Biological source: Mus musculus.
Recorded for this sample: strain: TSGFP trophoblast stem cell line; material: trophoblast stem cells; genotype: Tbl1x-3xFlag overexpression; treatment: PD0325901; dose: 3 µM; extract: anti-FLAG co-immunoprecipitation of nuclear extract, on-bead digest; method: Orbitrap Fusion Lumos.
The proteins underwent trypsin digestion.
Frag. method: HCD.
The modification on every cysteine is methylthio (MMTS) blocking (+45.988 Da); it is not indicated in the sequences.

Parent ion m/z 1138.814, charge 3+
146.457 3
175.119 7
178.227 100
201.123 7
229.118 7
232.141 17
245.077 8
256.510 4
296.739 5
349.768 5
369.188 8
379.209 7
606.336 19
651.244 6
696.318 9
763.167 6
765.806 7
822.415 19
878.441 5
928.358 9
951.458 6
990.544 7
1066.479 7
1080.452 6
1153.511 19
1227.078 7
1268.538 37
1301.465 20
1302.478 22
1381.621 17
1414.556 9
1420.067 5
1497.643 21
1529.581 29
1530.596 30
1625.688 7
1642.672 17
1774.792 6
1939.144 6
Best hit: RPDGEEEDEEDIDLFEDIDSDESEGGLFGR
Estimated confidence: 99%
Modifications: none
Molecular formula: C141H208N36O63
Monoisotopic mass: 3413.4179 Da
Share of listed intensity explained: 62%
Backbone bonds with an ion: 17 of 29
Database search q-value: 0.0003
Protein match: U3 small nucleolar ribonucleoprotein protein MPP10 (Mphosph10, Q810V0)
Protein positions: 225-254
Organism: Mus musculus
Order not fixed by the main ion series: R1-D3, G4-D8, E9-D11, E16-D17, S23-E24, G25-L27
Matched peaks: 175.12 [y1], 232.14 [y2], 379.21 [y3], 606.34 [y6], 822.42 [y8], 951.46 [y9], 1066.48 [y10], 1153.51 [y11], 1268.54 [y12], 1381.62 [y13], 1625.69 [y15], 369.19 [b3], 928.36 [b8], 1301.47 [b11], 651.24 [b11^2+], 1414.56 [b12], 1529.58 [b13], 1642.67 [b14], 201.12 [int. DI-CO], 229.12 [int. DI], 245.08 [int. ED], 1302.48 [b11 isotope], 1530.60 [b13 isotope]